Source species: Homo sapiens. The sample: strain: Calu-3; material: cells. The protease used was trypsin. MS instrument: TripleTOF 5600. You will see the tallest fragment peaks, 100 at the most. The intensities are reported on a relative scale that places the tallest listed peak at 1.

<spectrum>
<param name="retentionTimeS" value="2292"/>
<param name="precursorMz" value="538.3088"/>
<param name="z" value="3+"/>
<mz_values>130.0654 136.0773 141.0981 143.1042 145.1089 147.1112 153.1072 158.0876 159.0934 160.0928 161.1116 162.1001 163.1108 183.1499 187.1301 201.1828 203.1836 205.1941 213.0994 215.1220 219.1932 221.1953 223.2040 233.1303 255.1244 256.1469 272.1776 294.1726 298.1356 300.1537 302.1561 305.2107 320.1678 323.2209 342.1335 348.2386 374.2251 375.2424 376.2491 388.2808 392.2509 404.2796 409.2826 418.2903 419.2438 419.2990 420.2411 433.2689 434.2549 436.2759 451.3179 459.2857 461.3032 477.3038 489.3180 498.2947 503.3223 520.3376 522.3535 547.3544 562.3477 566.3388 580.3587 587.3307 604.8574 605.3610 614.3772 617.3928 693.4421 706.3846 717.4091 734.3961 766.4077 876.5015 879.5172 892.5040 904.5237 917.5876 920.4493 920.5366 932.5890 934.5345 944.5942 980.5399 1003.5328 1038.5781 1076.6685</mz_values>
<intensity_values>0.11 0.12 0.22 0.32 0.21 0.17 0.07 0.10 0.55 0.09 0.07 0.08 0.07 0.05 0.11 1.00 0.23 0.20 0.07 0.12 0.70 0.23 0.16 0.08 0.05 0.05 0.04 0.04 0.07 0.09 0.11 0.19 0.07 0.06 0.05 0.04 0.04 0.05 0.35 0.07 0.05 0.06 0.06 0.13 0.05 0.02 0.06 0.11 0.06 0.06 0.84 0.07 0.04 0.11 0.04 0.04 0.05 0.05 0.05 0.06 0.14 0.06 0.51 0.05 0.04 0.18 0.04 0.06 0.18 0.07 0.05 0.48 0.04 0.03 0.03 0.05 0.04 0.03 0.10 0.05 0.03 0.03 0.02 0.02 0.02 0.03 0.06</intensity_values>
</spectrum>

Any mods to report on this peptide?
Yes, report an iTRAQ 8-plex tag on the N-terminus and an iTRAQ 8-plex tag on K8.

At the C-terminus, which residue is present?
K, that is, lysine.

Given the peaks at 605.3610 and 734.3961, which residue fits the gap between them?
They sit 129.0351 apart, and that matches glutamate (E) (residue mass 129.0426).

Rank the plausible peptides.
(+304.21)-ATQEWLEK(+304.21)
Assignment confidence: 99%
Other candidates: none

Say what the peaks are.
ion	m/z
immonium W	159.0934
whole tag	305.2107
b1	376.2491
y1	451.3179
b2-18	459.2857
y2-18	562.3477
y2	580.3587
b3	605.3610
y3	693.4421
b4	734.3961
y4	879.5172

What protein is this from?
Nuclear mitotic apparatus protein 1 (NUMA1, Q14980), residues 351 to 358.